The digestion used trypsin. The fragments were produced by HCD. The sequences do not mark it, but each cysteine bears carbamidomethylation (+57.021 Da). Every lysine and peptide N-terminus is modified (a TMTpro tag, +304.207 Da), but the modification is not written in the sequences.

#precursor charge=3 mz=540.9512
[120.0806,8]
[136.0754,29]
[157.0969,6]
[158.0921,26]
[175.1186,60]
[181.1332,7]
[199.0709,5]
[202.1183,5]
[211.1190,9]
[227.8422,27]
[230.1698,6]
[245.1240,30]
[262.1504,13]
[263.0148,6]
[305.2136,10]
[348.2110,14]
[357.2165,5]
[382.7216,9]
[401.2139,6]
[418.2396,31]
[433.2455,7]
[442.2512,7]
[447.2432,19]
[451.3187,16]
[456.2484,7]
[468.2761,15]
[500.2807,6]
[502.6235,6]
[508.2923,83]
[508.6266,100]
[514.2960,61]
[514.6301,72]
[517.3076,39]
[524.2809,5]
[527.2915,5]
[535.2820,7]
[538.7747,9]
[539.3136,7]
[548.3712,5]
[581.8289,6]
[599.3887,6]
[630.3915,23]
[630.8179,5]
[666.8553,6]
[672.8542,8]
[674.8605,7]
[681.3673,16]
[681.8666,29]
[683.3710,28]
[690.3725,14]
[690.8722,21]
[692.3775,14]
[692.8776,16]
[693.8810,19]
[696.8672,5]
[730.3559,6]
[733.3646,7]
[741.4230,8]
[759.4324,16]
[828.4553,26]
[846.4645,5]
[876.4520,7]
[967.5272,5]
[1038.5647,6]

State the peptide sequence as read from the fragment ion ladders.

Taking the precursor at m/z 540.9512 with its charge of 3+, we get a neutral mass of 1619.832 Da.

The y ions, taken from the C-terminus, build up from water plus a proton (19.018):
y1 175.1186: +156.1008 = R
y2 262.1504: +87.0318 = S
y ion 418.2396: +156.0892 = a gap, perhaps R, or G + V
y ion 517.3076: +99.0680 = V
y ion 630.3915: +113.0839 = L/I
y ion 759.4324: +129.0409 = E
MH+ exceeds the last y ion by 861.41, corresponding to a stretch that the mass alone does not identify

The b-ion series, read from the N-terminus, with a start of 1.007 (one proton):
b1 468.2761: +467.2688 = Y with the terminal +304.21
b2 539.3136: +71.0375 = A

Given the precursor mass, the b ion at 539.3136 and the y ion at 759.4324 break bonds that are 323.10 apart: a gap, perhaps C(+57.02) + Y

Putting the steps together: YA{323.10}ELV{156.0892}SR. This is not a full sequence. Read L as L or I.

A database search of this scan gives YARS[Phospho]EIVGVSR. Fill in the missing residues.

- RS[Phospho]: calculated 323.099, observed 323.10
- GV: calculated 156.090, observed 156.0892
Calculated mass 1619.836 Da; observed 1619.832 Da.

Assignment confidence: almost certain, 99%
Fragment matches:
136.08	Y immonium
157.10	internal-VG
158.09	y1-NH3
175.12	y1
245.12	y2-NH3
262.15	y2
305.21	cleaved tag
348.21	b3++
382.72	b4-H3PO4++
401.21	y4-NH3
418.24	y4
447.24	b5-H3PO4++
468.28	b1
500.28	y5-NH3
508.29	prec-H3PO4+++
508.63	prec-H3PO4+++ isotope
517.31	y5
539.31	b2
581.83	b8-H3PO4++
630.39	y6
630.82	b8++
741.42	y7-H2O
759.43	y7
828.46	y8-H3PO4